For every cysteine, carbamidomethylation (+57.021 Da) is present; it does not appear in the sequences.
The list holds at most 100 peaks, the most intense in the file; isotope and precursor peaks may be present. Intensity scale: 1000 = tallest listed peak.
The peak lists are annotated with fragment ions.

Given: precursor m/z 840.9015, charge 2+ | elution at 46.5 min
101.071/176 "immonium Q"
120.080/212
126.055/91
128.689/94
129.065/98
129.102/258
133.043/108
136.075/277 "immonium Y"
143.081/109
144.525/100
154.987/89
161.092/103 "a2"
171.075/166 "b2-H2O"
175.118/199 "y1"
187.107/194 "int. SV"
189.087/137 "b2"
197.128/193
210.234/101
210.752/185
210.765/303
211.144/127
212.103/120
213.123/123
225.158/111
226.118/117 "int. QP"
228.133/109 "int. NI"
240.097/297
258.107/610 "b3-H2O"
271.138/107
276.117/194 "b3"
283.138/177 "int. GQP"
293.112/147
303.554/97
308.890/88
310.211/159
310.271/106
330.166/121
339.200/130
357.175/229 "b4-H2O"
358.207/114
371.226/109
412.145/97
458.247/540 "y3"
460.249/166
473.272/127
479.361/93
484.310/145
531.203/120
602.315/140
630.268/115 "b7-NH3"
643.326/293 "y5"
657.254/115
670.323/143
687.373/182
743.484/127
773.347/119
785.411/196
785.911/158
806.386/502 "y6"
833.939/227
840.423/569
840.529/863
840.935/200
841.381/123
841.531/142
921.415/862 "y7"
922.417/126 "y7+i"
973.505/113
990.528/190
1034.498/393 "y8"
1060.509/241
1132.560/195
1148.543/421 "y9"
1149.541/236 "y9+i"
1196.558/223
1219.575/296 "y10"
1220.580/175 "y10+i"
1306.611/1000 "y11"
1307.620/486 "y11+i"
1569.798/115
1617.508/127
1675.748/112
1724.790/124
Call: STSVSANIDYGQPWR
Probability: 99%
Also possible: -
PTMs: none; Chemical formula: C73H109N21O25; Backbone bonds with an ion: 11 of 14; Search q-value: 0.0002; Precursor neutral mass: 1679.788 Da

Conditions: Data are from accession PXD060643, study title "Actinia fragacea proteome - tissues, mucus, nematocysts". Source species: Actinia fragacea. The sample: extract: SDT buffer protein extract, trypsin digest. enzyme=trypsin. Spectra from Q Exactive HF.